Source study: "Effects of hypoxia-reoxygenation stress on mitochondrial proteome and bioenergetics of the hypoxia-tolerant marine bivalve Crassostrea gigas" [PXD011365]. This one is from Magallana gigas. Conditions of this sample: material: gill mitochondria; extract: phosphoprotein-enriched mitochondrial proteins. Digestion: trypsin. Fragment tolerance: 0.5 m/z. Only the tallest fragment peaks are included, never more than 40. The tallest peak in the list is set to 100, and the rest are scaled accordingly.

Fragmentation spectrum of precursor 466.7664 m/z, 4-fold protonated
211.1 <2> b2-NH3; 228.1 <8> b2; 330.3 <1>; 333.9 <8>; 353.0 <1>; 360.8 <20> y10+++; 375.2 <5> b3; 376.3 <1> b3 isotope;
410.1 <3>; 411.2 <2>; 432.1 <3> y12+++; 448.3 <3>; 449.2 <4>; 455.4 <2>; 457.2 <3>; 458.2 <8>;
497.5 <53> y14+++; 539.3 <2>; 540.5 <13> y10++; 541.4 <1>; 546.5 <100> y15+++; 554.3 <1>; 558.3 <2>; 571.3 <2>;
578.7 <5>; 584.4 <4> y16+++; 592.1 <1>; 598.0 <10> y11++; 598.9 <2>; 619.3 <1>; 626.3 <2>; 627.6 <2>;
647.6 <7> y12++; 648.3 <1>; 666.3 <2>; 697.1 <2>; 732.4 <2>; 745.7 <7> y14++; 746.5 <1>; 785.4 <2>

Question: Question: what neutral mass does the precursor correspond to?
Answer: 1863.036 Da, i.e. (m/z − 1.00728) × 4.

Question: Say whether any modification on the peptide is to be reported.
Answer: No modification to report.

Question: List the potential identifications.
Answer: LNFPVVDVRDVAAAHIK
ID confidence: 0.99

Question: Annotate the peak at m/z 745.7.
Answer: The peak at m/z 745.7 is the ion y14++, which here means the last 14 residues (PVVDVRDVAAAHIK), charge 2+.